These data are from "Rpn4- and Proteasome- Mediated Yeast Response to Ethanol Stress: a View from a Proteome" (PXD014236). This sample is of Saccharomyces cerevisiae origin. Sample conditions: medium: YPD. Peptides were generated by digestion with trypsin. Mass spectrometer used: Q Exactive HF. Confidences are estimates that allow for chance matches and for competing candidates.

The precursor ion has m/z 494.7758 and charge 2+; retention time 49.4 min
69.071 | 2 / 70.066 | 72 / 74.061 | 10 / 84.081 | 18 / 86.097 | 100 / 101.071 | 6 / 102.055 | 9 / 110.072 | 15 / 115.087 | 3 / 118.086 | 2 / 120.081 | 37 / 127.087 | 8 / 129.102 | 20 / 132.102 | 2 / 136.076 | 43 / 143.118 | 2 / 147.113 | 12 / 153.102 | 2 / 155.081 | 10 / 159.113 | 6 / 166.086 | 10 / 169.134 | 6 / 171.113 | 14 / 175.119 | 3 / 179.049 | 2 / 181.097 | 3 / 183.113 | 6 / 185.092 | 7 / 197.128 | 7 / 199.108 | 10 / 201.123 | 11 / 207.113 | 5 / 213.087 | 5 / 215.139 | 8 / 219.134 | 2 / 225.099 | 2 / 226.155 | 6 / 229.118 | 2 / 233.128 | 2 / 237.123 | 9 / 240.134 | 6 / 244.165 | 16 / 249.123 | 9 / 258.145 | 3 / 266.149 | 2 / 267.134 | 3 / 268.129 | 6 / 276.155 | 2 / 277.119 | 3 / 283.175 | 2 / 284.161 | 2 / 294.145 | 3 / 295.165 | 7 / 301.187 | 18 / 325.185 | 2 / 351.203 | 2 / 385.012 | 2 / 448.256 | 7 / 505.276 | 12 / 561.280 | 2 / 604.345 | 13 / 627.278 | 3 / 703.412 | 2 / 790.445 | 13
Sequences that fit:
  TPSVVGFGPK (99%)
PTMs: none
Molecular formula: C46H73N11O13
Error: -1.9 ppm
Intensity explained: 47%
Bond coverage: 8 of 9
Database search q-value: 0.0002
Peptide ends: one end was not made by the enzyme
Residues the ladder does not order: T1-P2
Fragment assignments: 70.066: imm(P), 74.061: a1, 84.081: imm(K-NH3), 120.081: imm(F), 129.102: y1-H2O, 147.113: y1, 171.113: a2, 181.097: b2-H2O, 199.108: b2, 226.155: y2-H2O, 244.165: y2, 258.145: a3, 268.129: b3-H2O, 283.175: y3-H2O, 284.161: y3-NH3, 301.187: y3, 448.256: y4, 505.276: y5, 604.345: y6, 703.412: y7, 790.445: y8